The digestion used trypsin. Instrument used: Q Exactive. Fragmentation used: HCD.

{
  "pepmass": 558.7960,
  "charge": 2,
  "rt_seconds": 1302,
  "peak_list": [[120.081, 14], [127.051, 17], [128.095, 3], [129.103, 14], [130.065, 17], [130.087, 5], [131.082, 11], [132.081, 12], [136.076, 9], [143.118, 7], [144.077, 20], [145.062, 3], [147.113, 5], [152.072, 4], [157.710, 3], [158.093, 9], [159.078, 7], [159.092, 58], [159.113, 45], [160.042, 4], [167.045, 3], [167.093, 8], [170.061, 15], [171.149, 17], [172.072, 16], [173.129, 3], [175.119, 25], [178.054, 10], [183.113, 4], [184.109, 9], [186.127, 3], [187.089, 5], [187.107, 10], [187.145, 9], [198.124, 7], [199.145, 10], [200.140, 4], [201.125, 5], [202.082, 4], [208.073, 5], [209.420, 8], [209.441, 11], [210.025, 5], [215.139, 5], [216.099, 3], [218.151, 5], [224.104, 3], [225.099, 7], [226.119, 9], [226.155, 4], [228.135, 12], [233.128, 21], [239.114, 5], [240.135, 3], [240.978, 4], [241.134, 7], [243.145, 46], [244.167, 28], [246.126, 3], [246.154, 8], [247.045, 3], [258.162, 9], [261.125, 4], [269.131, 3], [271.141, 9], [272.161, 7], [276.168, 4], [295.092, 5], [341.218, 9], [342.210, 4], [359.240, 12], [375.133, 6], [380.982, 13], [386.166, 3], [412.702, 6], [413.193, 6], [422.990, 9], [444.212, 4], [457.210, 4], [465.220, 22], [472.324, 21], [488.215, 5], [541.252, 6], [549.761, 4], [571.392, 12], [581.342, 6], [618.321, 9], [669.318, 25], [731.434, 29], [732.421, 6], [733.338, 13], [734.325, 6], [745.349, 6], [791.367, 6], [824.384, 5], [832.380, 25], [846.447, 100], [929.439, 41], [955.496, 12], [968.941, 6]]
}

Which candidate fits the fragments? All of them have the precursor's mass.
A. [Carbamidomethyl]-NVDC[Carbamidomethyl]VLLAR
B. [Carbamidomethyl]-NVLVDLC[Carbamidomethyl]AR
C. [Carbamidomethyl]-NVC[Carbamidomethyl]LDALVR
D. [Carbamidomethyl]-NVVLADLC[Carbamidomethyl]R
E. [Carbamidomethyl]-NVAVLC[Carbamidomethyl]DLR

Selected: A, [Carbamidomethyl]-NVDC[Carbamidomethyl]VLLAR. Matches among the b and y ions: 9 for A, 5 for B, 4 for C, 4 for D and 4 for E.

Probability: 0.90
Peak labels:
- 175.12: y1
- 246.15: y2
- 359.24: y3
- 472.32: y4
- 571.39: y5
- 846.45: y7
- 172.07: b1
- 271.14: b2
- 386.17: b3
- 158.09: y1-NH3
- 342.21: y3-NH3
- 144.08: a1
- 243.15: a2
- 375.13: int VDC[Carbamidomethyl]
- 488.22: int DC[Carbamidomethyl]VL